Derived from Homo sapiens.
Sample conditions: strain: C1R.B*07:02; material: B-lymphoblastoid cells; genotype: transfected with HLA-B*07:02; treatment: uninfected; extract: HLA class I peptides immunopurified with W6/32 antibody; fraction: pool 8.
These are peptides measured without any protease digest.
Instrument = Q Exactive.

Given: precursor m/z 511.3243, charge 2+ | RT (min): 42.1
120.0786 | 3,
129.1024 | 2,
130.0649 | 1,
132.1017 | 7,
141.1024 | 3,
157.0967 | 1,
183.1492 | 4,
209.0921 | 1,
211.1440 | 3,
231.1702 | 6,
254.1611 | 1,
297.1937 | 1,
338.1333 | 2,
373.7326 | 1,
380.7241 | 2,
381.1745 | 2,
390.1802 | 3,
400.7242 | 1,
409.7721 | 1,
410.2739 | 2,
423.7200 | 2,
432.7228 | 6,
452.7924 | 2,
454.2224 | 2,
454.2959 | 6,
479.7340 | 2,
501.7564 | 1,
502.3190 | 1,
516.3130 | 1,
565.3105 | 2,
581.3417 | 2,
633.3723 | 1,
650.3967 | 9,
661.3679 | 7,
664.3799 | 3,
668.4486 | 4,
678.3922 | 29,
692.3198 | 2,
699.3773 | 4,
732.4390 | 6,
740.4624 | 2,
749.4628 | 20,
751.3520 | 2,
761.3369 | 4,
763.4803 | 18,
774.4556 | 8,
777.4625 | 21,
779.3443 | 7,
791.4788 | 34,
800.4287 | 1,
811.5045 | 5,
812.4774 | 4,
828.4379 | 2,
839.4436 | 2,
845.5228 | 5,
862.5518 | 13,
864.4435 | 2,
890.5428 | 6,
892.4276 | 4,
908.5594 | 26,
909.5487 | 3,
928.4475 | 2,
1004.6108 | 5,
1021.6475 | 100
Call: IPAKGPNIVL
Probability: 0.99
Modifications: none; Molecular formula: C48H84N12O12; Precursor error: +0.9 ppm; Cleavages seen: 7 of 9; Source protein: WD repeat-containing protein 54 (WDR54, Q9H977); Protein positions: 147-156; Organism: Homo sapiens; Order not shown by the fragments: G5-N7
Assigned peaks:
791.48 b8
678.39 b7
908.56 y9
763.48 a8
862.55 a9
650.40 a7
774.46 b8-NH3
661.37 b7-NH3
132.10 y1
890.54 b9
231.17 y2
811.50 y8
183.15 a2
211.14 b2
410.27 b4
740.46 y7
565.31 internal-PAKGPN
502.32 parent-H2O²⁺
297.19 internal-PAK